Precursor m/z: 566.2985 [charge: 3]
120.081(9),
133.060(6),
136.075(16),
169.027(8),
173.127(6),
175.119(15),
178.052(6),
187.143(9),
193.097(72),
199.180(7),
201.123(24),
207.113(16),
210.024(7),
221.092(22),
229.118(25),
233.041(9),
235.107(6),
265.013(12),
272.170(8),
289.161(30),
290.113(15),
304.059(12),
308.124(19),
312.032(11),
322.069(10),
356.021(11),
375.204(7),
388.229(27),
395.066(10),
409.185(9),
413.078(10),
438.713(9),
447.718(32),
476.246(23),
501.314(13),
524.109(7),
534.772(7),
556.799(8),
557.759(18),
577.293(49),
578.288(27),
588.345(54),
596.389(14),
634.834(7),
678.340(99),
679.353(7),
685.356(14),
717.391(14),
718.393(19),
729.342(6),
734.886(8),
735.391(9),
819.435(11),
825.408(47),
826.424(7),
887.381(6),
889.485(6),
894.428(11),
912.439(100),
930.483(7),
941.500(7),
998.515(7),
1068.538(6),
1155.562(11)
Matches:
1) VEVTISN[Deamidated]DNQPVKPR 55%
2) VEVTISNDN[Deamidated]QPVKPR 25%
3) VEVTISNDNQ[Deamidated]PVKPR 10%
The peaks do not settle the modification site.
Precursor neutral mass: 1695.874 Da
Fragment assignments for the leading candidate:
120.081(9) "none",
133.060(6) "none",
136.075(16) "none",
169.027(8) "none",
173.127(6) "none",
175.119(15) "y(1)",
178.052(6) "none",
187.143(9) "none",
193.097(72) "none",
199.180(7) "none",
201.123(24) "a(2)",
207.113(16) "none",
210.024(7) "none",
221.092(22) "none",
229.118(25) "b(2)",
233.041(9) "none",
235.107(6) "none",
265.013(12) "none",
272.170(8) "y(2)",
289.161(30) "none",
290.113(15) "none",
304.059(12) "none",
308.124(19) "none",
312.032(11) "none",
322.069(10) "none",
356.021(11) "none",
375.204(7) "none",
388.229(27) "none",
395.066(10) "none",
409.185(9) "none",
413.078(10) "none",
438.713(9) "none",
447.718(32) "none",
476.246(23) "none",
501.314(13) "none",
524.109(7) "none",
534.772(7) "y(9)++",
556.799(8) "none",
557.759(18) "none",
577.293(49) "none",
578.288(27) "y(10)++",
588.345(54) "none",
596.389(14) "y(5)",
634.834(7) "y(11)++",
678.340(99) "none",
679.353(7) "none",
685.356(14) "y(12)++",
717.391(14) "none",
718.393(19) "none",
729.342(6) "none",
734.886(8) "y(13)++",
735.391(9) "y(13)++ M+1",
819.435(11) "none",
825.408(47) "none",
826.424(7) "none",
887.381(6) "none",
889.485(6) "none",
894.428(11) "none",
912.439(100) "none",
930.483(7) "none",
941.500(7) "none",
998.515(7) "none",
1068.538(6) "y(9)",
1155.562(11) "y(10)"

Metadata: The proteins were cleaved with trypsin. Fragmentation by HCD; spectra measured on LTQ Orbitrap Elite.